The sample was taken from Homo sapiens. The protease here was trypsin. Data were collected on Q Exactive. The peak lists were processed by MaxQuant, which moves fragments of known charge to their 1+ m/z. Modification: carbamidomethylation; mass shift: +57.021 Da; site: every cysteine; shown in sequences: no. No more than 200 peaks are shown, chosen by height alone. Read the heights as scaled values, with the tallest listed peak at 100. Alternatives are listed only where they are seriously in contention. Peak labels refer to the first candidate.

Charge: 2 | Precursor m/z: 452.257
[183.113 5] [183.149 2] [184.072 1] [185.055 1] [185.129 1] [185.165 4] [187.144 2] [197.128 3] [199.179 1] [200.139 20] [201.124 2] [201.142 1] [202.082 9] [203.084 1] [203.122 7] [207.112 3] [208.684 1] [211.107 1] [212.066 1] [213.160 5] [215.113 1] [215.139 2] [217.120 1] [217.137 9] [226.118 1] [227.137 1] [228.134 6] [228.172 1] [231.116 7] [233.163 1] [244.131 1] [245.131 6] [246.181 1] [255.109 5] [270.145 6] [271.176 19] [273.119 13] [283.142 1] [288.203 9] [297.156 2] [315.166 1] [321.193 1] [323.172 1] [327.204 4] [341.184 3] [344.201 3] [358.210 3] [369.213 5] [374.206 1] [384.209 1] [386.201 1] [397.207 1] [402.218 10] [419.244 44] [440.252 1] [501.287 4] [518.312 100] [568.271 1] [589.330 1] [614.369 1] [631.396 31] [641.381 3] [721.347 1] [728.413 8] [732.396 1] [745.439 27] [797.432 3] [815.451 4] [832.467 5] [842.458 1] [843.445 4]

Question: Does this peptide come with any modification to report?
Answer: No, there is none to report.

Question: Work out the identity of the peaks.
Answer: 518.312 y4, 419.244 y3, 631.396 y5, 745.439 y6, 200.139 NI-CO internal, 271.176 y2-NH3, 273.119 b3, 402.218 y3-NH3, 288.203 y2, 202.082 SN internal, 217.137 ML-CO internal, 728.413 y6-NH3, 231.116 VM internal, 203.122 VM-CO internal, 245.131 ML internal, 228.134 NI internal, 832.467 y7, 213.160 IV internal, 255.109 b3-H2O, 815.451 y7-NH3, 501.287 y4-NH3, 185.165 IV-CO internal, 327.204 NIV internal, 358.210 a4, 344.201 IVM internal, 297.156 SNI-H2O internal, 315.166 SNI internal, 386.201 b4, 201.142 NI-CO internal 13C, 614.369 y5-NH3, 184.072 SN-H2O internal, 203.084 SN internal 13C

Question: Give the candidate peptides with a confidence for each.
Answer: ASNIVMLR
Estimated confidence: near certain, 99%

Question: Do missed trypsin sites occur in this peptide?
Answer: Zero missed sites.